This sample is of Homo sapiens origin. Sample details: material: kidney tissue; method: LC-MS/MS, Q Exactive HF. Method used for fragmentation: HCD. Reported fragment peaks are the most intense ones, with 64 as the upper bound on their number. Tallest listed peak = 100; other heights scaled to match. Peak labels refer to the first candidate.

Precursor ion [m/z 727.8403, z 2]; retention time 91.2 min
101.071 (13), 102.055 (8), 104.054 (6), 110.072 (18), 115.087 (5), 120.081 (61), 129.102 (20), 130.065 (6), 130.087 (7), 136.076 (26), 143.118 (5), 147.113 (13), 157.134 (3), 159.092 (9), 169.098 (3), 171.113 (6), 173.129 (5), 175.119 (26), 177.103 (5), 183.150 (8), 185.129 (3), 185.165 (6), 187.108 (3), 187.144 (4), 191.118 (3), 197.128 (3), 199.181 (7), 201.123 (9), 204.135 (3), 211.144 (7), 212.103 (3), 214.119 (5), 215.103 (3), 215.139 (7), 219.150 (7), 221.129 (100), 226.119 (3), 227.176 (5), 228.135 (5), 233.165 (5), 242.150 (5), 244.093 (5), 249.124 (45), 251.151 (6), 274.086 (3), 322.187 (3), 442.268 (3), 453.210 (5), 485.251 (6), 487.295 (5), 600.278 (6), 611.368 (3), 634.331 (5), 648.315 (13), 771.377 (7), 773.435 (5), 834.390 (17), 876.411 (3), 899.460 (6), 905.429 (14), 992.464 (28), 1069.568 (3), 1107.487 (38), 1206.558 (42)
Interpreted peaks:
- y1 +R, 175.119
- y2 +F, 322.187
- y3 +Y, 485.251
- y4 +Y, 648.315
- y5 +W, 834.390
- y6 +A, 905.429
- y7 +S, 992.464
- y8 +D, 1107.487
- y9 +V, 1206.558
- b2 +TF, 249.124
- a2, 221.129
- internal VD-CO, 187.108
- internal VD, 215.103
- immonium F, 120.081
- immonium Y, 136.076
- immonium W, 159.092
Rank 1: TFVDSAWYYFR
Probability correct: 0.99
Error: -0.4 ppm; Explained intensity: 60%; Cleavages seen: 9 of 10; Protein's organism: Homo sapiens; Residues the ladder does not order: T1-F2